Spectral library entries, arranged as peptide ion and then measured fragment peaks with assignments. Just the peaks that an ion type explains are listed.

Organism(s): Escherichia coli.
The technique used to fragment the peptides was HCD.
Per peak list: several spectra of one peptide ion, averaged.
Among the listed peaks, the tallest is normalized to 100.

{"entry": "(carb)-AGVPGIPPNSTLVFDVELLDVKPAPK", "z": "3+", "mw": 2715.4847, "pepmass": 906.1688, "peakList": [[115.0504,11,"b1"],[120.0809,7,"immonium F"],[129.1023,23,"y1-H2O"],[147.1125,3,"y1"],[155.0814,33,"internal PG"],[172.0717,37,"b2"],[226.1547,3,"y2-H2O"],[243.1452,48,"a3"],[244.1667,22,"y2"],[263.1022,4,"internal FD"],[268.1654,28,"internal PGI"],[271.1400,38,"b3"],[309.1567,6,"internal PPN"],[342.2024,3,"internal VEL"],[365.2189,7,"internal PGIP"],[396.1871,4,"internal PPNS"],[412.2554,40,"y4"],[490.8086,3,"y9++"],[497.2323,3,"internal PPNST"],[540.3499,13,"y5"],[610.3192,6,"internal PPNSTL"],[639.4185,20,"y6"],[754.4479,14,"y7"],[867.5314,13,"y8"],[980.6179,8,"y9"],[1041.5709,4,"y19++"],[1081.1039,4,"y20-H2O++"],[1081.5931,8,"y20-NH3++"],[1090.1046,100,"y20++"],[1109.6553,6,"y10"],[1208.7246,5,"y11"],[1223.6882,22,"y23++"],[1323.7369,4,"y12"],[1470.8301,9,"y13"],[1569.8748,4,"y14"]]}
Posterior probability: 99%

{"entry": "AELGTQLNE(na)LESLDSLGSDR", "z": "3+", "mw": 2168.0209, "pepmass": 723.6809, "peakList": [[102.0549,25,"immonium E"],[143.1179,10,"internal LG-CO"],[158.0922,12,"y1-NH3"],[171.1131,9,"internal LG"],[173.0923,62,"a2"],[173.1288,25,"internal SL-CO"],[175.1191,100,"y1"],[201.0871,59,"b2"],[201.1233,17,"internal SL"],[229.1184,8,"internal LD"],[273.1192,12,"y2-NH3"],[417.1731,8,"y4-NH3"],[434.2000,42,"y4"],[547.2839,15,"y5"],[634.3164,64,"y6"],[728.8324,7,"y13++"],[749.3429,51,"y7"],[785.3736,9,"y14++"],[849.4077,15,"y15++"],[862.4214,21,"y8"],[899.9277,10,"y16++"],[919.4295,10,"y17-H2O++"],[928.4377,41,"y17++"],[949.4598,27,"y9"],[978.4553,16,"b9"],[984.9770,26,"y18++"],[1078.5063,12,"y10"]]}
Posterior probability: 99%

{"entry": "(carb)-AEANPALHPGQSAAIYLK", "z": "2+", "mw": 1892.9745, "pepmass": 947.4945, "peakList": [[110.0715,14,"immonium H"],[115.0504,25,"b1"],[129.1023,30,"y1-H2O"],[130.0864,20,"y1-NH3"],[136.0757,32,"immonium Y"],[147.1127,36,"y1"],[169.0968,6,"internal PA"],[201.0866,14,"internal EA"],[212.1027,6,"internal NP"],[244.0926,54,"b2"],[260.1966,30,"y2"],[282.1814,8,"internal PAL"],[283.1394,15,"internal ANP"],[297.1196,8,"b3-H2O"],[315.1296,62,"b3"],[419.2402,15,"internal PALH"],[423.2592,39,"y3"],[429.1724,39,"b4"],[512.2446,12,"internal PGQSAA"],[526.2254,16,"b5"],[536.3433,11,"y4"],[580.2352,17,"b6-NH3"],[592.8230,7,"y11++"],[597.2612,24,"b6"],[607.3858,7,"y5"],[679.8277,8,"b14++"],[733.4121,44,"y14++"],[765.4475,6,"y7"],[790.4346,7,"y15++"],[825.9461,7,"y16++"],[847.4055,22,"b8"],[938.9779,12,"p-NH3++"],[950.5305,12,"y9"],[1047.5831,100,"y10"],[1166.6254,9,"y11-H2O"],[1184.6421,30,"y11"],[1297.7207,12,"y12"],[1358.6436,21,"b14"],[1465.8160,25,"y14"],[1471.7235,15,"b15"],[1634.7896,7,"b16"]]}
Posterior probability: 99%

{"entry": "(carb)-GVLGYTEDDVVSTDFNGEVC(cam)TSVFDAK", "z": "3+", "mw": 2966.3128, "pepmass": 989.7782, "peakList": [[120.0812,24,"immonium F"],[129.1020,19,"y1-H2O"],[130.0862,10,"y1-NH3"],[136.0764,8,"immonium Y"],[147.1125,12,"y1"],[172.1075,17,"a2"],[187.1068,4,"internal VS"],[200.1029,100,"b2"],[201.1222,4,"y2-NH3"],[218.1498,26,"y2"],[231.0972,5,"internal TE"],[263.1029,3,"internal DF"],[285.1921,14,"a3"],[313.1869,62,"b3"],[330.1293,4,"internal DDV"],[333.1774,19,"y3"],[360.1019,3,"internal EDD"],[370.2086,73,"b4"],[429.1973,3,"internal DDVV"],[451.1819,3,"internal GYTE"],[459.1700,4,"internal EDDV"],[461.1523,10,"internal TEDD"],[480.2447,26,"y4"],[533.2711,11,"b5"],[579.3132,9,"y5"],[634.3185,5,"b6"],[666.3474,17,"y6"],[767.3943,16,"y7"],[768.3876,4,"y7 isotope"],[927.4222,36,"y8"],[1212.5491,19,"y11"],[1326.5979,13,"y12"],[1588.6888,5,"y14"],[1776.7728,3,"y16"]]}
Posterior probability: 99%